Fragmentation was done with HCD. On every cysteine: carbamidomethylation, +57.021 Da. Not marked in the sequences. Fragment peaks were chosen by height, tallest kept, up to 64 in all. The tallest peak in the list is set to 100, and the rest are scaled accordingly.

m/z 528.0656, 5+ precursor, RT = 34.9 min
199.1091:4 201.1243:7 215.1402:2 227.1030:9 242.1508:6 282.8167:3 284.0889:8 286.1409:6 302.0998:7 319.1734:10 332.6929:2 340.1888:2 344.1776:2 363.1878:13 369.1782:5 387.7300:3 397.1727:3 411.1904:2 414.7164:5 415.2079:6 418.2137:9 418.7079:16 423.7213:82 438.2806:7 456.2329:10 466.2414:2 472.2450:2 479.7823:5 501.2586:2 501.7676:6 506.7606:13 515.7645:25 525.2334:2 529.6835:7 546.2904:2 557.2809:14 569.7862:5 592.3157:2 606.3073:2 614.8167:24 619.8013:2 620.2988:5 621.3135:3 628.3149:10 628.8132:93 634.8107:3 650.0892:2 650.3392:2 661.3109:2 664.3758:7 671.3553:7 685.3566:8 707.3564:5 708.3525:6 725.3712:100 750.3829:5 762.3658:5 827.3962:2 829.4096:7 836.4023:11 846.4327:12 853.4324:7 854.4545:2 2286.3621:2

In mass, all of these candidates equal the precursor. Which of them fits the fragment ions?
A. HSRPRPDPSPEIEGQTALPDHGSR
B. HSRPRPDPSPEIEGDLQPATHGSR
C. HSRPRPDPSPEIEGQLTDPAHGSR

Answer: B, HSRPRPDPSPEIEGDLQPATHGSR.

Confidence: 99%
Fragment annotation: int. PE-CO at 199.1091, int. PE at 227.1030, int. LQ at 242.1508, b7³⁺ at 282.8167, int. EGD-H2O at 284.0889, int. GDL at 286.1409, int. EGD at 302.0998, y3 at 319.1734, int. PEI at 340.1888, b9³⁺ at 344.1776, y7²⁺ at 363.1878, int. PDPS at 397.1727, int. PSPE at 411.1904, b7-H2O²⁺ at 414.7164, b7-NH3²⁺ at 415.2079, y8-H2O²⁺ at 418.2137, y8-NH3²⁺ at 418.7079, b7²⁺ at 423.7213, y4 at 456.2329, int. PRPD at 466.2414, b8²⁺ at 472.2450, b9-H2O²⁺ at 506.7606, b9²⁺ at 515.7645, y5 at 557.2809, y11²⁺ at 569.7862, b11-H2O²⁺ at 619.8013, b11-NH3²⁺ at 620.2988, y6 at 628.3149, b11²⁺ at 628.8132, b12²⁺ at 685.3566, y7-H2O at 707.3564, y7-NH3 at 708.3525, y7 at 725.3712, b15-NH3²⁺ at 827.3962, b7-NH3 at 829.4096, y8-NH3 at 836.4023, b7 at 846.4327, y8 at 853.4324